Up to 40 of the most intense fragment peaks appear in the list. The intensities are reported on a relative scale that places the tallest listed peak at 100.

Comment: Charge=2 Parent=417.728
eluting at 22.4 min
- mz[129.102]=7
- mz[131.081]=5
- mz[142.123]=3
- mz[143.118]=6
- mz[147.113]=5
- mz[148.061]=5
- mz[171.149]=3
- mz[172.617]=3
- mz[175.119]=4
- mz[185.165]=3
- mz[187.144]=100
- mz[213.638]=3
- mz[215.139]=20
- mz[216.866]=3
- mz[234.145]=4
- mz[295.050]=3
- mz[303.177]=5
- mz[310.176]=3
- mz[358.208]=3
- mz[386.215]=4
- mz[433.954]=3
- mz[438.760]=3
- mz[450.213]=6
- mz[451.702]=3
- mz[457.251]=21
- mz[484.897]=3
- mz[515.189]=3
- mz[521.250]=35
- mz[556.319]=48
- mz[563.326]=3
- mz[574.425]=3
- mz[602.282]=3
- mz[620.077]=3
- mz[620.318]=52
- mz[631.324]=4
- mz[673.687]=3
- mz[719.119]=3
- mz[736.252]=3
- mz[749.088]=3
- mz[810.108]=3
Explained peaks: 175.119 (y1 +R); 303.177 (y2 +Q); 450.213 (y3 +M(ox)); 521.250 (y4 +A); 620.318 (y5 +V); 215.139 (b2 +TL); 386.215 (y3-CH4SO); 457.251 (y4-CH4SO); 556.319 (y5-CH4SO); 187.144 (a2)
Best match: TLVAM(ox)QR
Assignment confidence: 99%
Other candidates: none
Modifications: oxidation on M5; Molecular formula: C34H63N11O11S; Intensity explained: 74%; From protein: Glycerol-3-phosphate acyltransferase, chloroplastic (CHLRE_02g143000v5, A0A2K3E3Z9); Protein's organism: Chlamydomonas reinhardtii; Precursor neutral mass: 833.441 Da

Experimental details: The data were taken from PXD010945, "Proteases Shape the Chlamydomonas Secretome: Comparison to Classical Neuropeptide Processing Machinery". Source species: Chlamydomonas reinhardtii. Recorded for this sample: material: soluble secretome of mating gametes; extract: SDS-PAGE gel slice, tryptic digest. Proteolytic enzyme: trypsin. Acquired on Orbitrap Fusion.